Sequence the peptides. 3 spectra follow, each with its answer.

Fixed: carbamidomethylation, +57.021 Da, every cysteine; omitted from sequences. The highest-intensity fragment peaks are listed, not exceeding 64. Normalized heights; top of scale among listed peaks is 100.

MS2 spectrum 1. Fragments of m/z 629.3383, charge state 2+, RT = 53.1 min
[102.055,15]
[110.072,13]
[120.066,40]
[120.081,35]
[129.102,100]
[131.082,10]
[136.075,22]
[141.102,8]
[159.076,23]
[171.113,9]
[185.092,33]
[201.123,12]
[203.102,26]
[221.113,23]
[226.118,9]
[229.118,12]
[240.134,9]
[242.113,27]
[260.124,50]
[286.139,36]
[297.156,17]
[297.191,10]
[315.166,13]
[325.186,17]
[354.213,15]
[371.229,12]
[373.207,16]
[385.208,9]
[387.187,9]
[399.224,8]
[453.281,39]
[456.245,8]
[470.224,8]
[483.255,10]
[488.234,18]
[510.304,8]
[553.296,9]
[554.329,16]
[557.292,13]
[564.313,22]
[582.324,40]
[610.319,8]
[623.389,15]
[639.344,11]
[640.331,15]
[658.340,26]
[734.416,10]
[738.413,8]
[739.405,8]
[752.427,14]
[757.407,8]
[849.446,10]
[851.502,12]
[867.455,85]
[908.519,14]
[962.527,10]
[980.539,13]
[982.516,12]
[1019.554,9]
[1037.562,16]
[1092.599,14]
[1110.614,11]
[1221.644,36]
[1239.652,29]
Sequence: (+42.01)-SKGPAVGIDLGTT - secure, 99%
Measured neutral mass: 1256.662 Da
Order not fixed by the main ion series: S1-G3, P4-A5
Peaks accounted for:
- b9, 867.455
- y3-H2O, 260.124
- y1, 120.066
- b6, 582.324
- internal GID, 286.139
- y2-H2O, 203.102
- y7-H2O, 658.340
- y2, 221.113
- internal GT, 159.076
- b6-H2O, 564.313
- y5-H2O, 488.234
- internal GPAV, 325.186
- b3-H2O, 297.156
- y4-H2O, 373.207
- a6, 554.329
- b11, 1037.562
- a1, 102.055
- internal KGPA, 354.213
- b8, 752.427
- b3, 315.166
- b10, 980.539
- internal ID, 229.118
- internal ID-CO, 201.123
- y11-H2O, 982.516
- b7, 639.344
- y12-H2O, 1110.614
- b10-H2O, 962.527
- b5, 483.255
- b8-H2O, 734.416
- internal GT-CO, 131.082
- b9-H2O, 849.446
- b2-H2O, 240.134
- internal VGID, 385.208
- b11-H2O, 1019.554
- internal GPA, 226.118
- internal AV, 171.113
- internal DLGT, 387.187
- internal PAVGID, 553.296
- internal GIDL, 399.224
- y8-H2O, 757.407

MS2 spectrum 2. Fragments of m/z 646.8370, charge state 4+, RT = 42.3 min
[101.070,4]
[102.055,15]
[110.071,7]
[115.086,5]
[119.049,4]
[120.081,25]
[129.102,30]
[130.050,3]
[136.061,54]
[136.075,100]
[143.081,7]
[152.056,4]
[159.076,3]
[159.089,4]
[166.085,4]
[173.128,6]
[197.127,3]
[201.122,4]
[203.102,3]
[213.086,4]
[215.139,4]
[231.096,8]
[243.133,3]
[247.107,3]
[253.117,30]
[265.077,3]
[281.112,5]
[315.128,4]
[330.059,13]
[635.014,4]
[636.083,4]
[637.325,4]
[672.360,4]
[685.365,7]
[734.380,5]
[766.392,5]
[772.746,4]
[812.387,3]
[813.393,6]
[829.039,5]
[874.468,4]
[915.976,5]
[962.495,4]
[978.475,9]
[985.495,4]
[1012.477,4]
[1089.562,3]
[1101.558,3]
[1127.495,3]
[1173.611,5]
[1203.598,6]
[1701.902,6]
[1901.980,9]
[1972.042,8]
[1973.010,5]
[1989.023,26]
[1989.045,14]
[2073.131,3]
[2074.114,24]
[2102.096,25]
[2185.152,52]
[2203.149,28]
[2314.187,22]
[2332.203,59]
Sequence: KGQKVGEFSGANKEKLEASITEYA - probable, 90%
Measured neutral mass: 2583.319 Da
Order not fixed by the main ion series: K1-F8, S9-A11, K13-L16, Y23-A24
Peaks accounted for:
- Y immonium, 136.075
- b22, 2332.203
- b21-H2O, 2185.152
- y2, 253.117
- b21, 2203.149
- b20, 2102.096
- F immonium, 120.081
- a20, 2074.114
- b22-H2O, 2314.187
- E immonium, 102.055
- b19, 1989.045
- y9-H2O, 978.475
- b18, 1901.980
- internal TE, 231.096
- internal SI-CO, 173.128
- b12, 1203.598
- b16, 1701.902
- b17++, 915.976
- Q immonium, 101.070
- internal TE-H2O, 213.086
- internal SI, 201.122
- b8, 874.468
- internal LE, 243.133
- internal AS, 159.076
- internal TE-CO, 203.102
- b11, 1089.562

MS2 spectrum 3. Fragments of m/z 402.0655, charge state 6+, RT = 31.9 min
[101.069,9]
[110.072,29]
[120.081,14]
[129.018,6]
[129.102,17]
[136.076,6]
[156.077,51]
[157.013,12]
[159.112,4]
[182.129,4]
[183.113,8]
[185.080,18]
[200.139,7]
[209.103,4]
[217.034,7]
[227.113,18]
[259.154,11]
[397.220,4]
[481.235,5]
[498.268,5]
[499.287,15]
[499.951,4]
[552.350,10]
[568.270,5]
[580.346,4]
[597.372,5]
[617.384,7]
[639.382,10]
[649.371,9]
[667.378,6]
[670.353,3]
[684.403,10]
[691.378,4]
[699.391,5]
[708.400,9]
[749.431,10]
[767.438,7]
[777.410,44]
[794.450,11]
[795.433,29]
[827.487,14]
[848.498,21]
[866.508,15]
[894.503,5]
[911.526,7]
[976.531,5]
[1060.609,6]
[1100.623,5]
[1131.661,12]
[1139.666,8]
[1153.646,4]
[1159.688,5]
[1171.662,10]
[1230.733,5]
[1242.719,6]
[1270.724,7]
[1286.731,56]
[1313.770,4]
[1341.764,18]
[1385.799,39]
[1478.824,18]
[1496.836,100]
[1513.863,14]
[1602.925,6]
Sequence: PSKGPLQSVQVFGRKKTATAVAH - secure, 99%
Measured neutral mass: 2406.349 Da
Order not fixed by the main ion series: P1-L6, G13-K16, T17-A18, A20-V21
Peaks accounted for:
- y14-NH3, 1496.836
- y12, 1286.731
- y1, 156.077
- y13, 1385.799
- H immonium, 110.072
- b8, 795.433
- y2, 227.113
- a9, 866.508
- y14, 1513.863
- F immonium, 120.081
- y13-H2O++, 684.403
- a6, 552.350
- b7, 708.400
- y11, 1139.666
- b17-NH3++, 911.526
- a8, 767.438
- y5, 498.268
- b9, 894.503
- b6, 580.346
- y4, 397.220
- y2-H2O, 209.103
- b7-NH3, 691.378
- y7, 670.353

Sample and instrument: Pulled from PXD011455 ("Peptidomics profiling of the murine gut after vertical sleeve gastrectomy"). Organism(s): Mus musculus. The experiment did not involve protease digestion of the sample. Acquisition instrument: Q Exactive.